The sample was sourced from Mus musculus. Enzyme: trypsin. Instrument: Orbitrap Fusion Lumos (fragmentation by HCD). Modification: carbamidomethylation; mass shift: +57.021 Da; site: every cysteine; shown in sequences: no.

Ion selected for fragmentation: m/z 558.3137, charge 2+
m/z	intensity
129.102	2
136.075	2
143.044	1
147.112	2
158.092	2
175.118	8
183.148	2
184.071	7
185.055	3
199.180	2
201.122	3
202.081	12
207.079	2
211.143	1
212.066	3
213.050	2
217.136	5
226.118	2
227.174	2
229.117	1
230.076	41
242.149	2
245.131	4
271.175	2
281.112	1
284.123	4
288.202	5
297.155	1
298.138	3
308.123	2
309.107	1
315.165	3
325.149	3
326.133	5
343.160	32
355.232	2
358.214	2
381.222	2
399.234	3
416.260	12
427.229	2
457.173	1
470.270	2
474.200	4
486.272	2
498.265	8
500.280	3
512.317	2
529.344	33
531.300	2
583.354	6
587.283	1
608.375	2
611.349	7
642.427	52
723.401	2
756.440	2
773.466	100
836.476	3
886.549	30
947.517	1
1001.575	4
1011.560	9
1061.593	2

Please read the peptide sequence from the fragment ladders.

Precursor at m/z 558.3137 and 2+, hence neutral mass 1114.613 Da.

For the y series, read from the C-terminus and start from water plus a proton (19.018):
y1 175.118: +156.100 = R
y2 288.202: +113.084 = L/I
y3 416.260: +128.058 = Q
y4 529.344: +113.084 = L/I
y5 642.427: +113.083 = L/I
y6 773.466: +131.039 = M
y7 886.549: +113.083 = L/I
y8 1001.575: +115.026 = D
The gap from the last y ion to the whole peptide (MH+) is 114.05, which corresponds to N

b ions in order from the N-terminus, measured from a proton (1.007):
b2 230.076: +229.069 = a gap consistent with D + N
b3 343.160: +113.084 = L/I
b4 474.200: +131.040 = M
b5 587.283: +113.083 = L/I

For the matched peptide, NDIMLLQLR, the calculated mass is 1114.617 Da. The steps do not tell L from I, so the letters chosen there are not shown by the ladders.

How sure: 0.99
Annotation: y1-NH3+ at 158.09, y1+ at 175.12, LL-CO internal at 199.18, DI-CO internal at 201.12, a2+ at 202.08, b2-H2O+ at 212.07, b2-NH3+ at 213.05, IM-CO internal at 217.14, LL internal at 227.17, DI internal at 229.12, b2+ at 230.08, LQ internal at 242.15, IM internal at 245.13, y2-NH3+ at 271.18, y2+ at 288.20, a3+ at 315.17, b3-H2O+ at 325.15, b3-NH3+ at 326.13, b3+ at 343.16, LLQ internal at 355.23, IML internal at 358.21, y3-NH3+ at 399.23, y3+ at 416.26, b4-NH3+ at 457.17, b4+ at 474.20, MLLQ internal at 486.27, y4-NH3+ at 512.32, y4+ at 529.34, b5+ at 587.28, y5+ at 642.43, y6-NH3+ at 756.44, y6+ at 773.47, y7+ at 886.55, y8+ at 1001.58